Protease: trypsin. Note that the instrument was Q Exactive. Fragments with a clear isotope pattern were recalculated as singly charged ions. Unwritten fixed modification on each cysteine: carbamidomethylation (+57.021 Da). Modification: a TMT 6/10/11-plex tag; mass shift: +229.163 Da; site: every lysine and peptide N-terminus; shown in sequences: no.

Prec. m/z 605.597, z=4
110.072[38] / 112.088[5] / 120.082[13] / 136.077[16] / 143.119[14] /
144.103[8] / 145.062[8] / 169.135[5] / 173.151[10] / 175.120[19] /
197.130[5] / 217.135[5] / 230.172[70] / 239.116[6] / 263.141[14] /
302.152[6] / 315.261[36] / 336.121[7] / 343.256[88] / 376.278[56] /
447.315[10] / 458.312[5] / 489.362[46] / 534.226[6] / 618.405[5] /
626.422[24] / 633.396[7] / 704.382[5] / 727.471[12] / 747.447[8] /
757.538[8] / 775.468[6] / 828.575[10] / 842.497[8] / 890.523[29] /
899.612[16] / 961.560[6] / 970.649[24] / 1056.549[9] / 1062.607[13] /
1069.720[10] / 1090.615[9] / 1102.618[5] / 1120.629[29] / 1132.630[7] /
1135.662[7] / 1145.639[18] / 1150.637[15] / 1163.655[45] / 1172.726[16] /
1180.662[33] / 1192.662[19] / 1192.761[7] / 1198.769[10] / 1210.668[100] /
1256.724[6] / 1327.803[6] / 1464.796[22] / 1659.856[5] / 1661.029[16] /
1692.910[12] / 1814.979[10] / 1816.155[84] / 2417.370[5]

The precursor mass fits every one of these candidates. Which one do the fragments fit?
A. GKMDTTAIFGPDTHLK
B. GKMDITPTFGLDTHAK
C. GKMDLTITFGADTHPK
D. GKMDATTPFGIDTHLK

It's D: GKMDATTPFGIDTHLK. Ion matches (b and y): 9 for A, 3 for B, 2 for C and 12 for D.

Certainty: confident, 99%
Explained peaks: 230.172: tag ion, 376.278: y1, 489.362: y2, 1163.655: b7, 110.072: H immonium, 890.523: b4, 626.422: y3, 1464.796: b10, 1145.639: b7-H2O, 120.082: F immonium, 1062.607: b6, 727.471: y4, 1692.910: b12, 842.497: y5, 1135.662: a7, 302.152: internal PFG, 961.560: b5, 1256.724: y9